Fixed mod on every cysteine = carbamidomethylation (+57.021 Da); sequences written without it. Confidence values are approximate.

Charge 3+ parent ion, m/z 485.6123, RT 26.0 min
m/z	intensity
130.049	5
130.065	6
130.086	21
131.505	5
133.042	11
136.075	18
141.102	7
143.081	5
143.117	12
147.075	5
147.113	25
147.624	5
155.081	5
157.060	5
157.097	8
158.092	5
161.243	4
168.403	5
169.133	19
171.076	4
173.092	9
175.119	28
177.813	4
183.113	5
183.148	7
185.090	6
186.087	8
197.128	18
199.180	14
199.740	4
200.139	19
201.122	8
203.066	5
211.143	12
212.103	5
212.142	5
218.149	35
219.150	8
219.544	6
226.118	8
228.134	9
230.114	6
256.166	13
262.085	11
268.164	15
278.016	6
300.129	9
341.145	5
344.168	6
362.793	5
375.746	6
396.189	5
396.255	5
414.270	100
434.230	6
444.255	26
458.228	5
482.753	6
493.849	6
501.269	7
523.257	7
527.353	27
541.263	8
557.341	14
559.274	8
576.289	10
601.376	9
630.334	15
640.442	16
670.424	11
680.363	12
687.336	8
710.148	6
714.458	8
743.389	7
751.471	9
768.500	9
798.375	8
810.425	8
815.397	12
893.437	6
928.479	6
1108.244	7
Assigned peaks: y1 147.11, y2 218.15, y4 414.27, y5 527.35, y6 640.44, y7 768.50, b2 200.14, b4 458.23, b5 559.27, b6 687.34, b6^2 344.17, b7 815.40, b8 928.48, y1-NH3 130.09, y2-NH3 201.12, y7-NH3 751.47, b2-NH3 183.11, b5-H2O 541.26, b7-NH3 798.38, internal PVA 268.16
Putative IDs:
1) AKEETQQIIPVAK, 0.99
Modifications: none; Theoretical neutral mass: 1453.8140 Da; Error: +0.7 ppm; Backbone bonds with an ion: 9 of 12; Precursor neutral mass: 1453.815 Da; Residues whose order the peaks leave open: A1-K2, P10-V11

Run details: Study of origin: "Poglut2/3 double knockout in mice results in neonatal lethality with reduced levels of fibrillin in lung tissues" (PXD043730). Material from Mus musculus was analysed. enzyme=trypsin. Setup: Q Exactive, HCD.